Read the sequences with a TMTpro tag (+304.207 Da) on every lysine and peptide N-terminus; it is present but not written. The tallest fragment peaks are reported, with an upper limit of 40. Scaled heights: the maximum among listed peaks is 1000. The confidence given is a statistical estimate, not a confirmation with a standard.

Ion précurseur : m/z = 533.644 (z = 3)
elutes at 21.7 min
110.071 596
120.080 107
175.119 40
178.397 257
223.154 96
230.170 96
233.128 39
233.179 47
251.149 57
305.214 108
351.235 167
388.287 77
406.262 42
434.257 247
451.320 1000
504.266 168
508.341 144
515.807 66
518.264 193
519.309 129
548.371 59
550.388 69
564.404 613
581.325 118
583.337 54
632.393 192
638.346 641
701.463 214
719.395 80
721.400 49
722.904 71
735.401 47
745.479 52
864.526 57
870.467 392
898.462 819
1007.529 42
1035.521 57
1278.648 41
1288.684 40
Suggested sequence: EFGPYHIK
Probability correct: 99%
Alternatives: none close
Elemental formula: C64[13C]14H117N13[15N]4O18 | Intensity explained: 77% | Cleavages seen: 7 of 7 | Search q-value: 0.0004 | From protein: U3 small nucleolar RNA-associated protein 7 (UTP7, P40055) | Species: Saccharomyces cerevisiae
Fragment matches:
451.320 → y1 +K
564.404 → y2 +I
701.463 → y3 +H
351.235 → y3 2+
864.526 → y4 +Y
583.337 → y7 2+ +FGP
434.257 → b1 +E
581.325 → b2 +F
638.346 → b3 +G
735.401 → b4 +P
898.462 → b5 +Y
1035.521 → b6 +H
518.264 → b6 2+
406.262 → a1
870.467 → a5
1007.529 → a6
223.154 → internal HI-CO
251.149 → internal HI
110.071 → Imm-H
120.080 → Imm-F
305.214 → whole tag

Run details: Organism(s): Saccharomyces cerevisiae. Experimental condition: strain: W303; material: cells; genotype: wild type; medium: YEPD (yeast extract, peptone, glucose); method: TMT isobaric labelling. enzyme=trypsin. Fragmentation technique: HCD.